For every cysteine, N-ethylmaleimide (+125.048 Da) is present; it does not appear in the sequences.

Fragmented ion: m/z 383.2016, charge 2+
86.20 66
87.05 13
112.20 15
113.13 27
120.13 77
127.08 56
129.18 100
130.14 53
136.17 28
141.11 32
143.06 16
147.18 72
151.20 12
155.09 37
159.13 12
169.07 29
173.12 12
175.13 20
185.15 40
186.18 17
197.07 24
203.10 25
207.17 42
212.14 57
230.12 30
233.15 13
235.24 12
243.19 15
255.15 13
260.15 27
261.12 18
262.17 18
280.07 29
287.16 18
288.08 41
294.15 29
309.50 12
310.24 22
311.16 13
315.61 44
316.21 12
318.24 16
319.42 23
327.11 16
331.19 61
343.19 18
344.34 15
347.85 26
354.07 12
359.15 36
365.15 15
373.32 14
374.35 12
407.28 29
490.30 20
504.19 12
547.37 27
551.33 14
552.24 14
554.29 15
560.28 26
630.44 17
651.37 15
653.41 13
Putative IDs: unknown
Observed mass: 764.389 Da

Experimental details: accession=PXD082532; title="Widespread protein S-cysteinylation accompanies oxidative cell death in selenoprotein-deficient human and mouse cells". The study's record names Homo sapiens and Mus musculus. The sample: extract: in-gel tryptic digest. Protease: trypsin. Spectra were acquired by HCD fragmentation; the instrument was Orbitrap Fusion Lumos. Expect fragment mass errors of up to 0.5 m/z.